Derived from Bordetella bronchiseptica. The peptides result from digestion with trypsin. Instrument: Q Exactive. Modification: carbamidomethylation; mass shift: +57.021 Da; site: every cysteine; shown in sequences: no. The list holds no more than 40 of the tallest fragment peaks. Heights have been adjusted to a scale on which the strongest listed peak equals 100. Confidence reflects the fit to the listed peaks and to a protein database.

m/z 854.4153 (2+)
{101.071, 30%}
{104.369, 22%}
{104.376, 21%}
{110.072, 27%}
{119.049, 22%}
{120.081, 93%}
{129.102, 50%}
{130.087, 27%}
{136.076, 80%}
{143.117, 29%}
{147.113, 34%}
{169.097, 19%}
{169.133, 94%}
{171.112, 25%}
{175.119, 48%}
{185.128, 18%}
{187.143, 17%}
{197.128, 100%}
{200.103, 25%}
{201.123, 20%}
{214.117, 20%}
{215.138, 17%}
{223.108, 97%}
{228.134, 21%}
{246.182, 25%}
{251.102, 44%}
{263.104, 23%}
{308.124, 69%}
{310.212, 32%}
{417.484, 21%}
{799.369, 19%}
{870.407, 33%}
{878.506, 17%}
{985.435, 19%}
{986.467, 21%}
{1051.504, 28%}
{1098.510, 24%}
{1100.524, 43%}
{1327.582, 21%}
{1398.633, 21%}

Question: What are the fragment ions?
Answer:
| m/z | ion |
|---|---|
| 175.119 | y1 |
| 799.369 | y7 |
| 870.407 | y8 |
| 985.435 | y9 |
| 1098.510 | y10 |
| 1327.582 | y12 |
| 1398.633 | y13 |
| 197.128 | b2 |
| 310.212 | b3 |
| 169.133 | a2 |
| 185.128 | internal LA |
| 120.081 | imm F |
| 136.076 | imm Y |

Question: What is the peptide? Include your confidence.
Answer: PVLANDLDAGGEYAFR
Confidence: almost certain
Alternatives: none

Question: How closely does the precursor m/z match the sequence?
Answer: That is an error of -6.1 ppm, since the calculated m/z is 854.4205.

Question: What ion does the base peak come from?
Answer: The ion b2 gives the peak at m/z 197.128; it corresponds to the first 2 residues (PV), charge 1+.

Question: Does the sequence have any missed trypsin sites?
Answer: None.